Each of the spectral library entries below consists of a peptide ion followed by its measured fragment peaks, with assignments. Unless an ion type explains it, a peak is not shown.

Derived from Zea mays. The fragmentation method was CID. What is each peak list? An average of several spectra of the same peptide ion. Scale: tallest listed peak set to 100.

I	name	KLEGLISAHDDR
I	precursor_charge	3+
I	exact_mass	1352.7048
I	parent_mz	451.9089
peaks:
290.140 = 20 <y2>
446.233 = 7 <precursor-NH3+++>
463.729 = 7 <y8++>
492.240 = 13 <y9++>
524.295 = 11 <b5-NH3>
541.323 = 15 <b5>
542.225 = 35 <y4>
547.756 = 4 <y10-H2O++>
556.755 = 7 <y10++>
613.256 = 27 <y5>
700.292 = 100 <y6>
812.461 = 4 <b8>
813.374 = 37 <y7>
983.478 = 26 <y9>
1112.516 = 13 <y10>
How sure: secure, 99%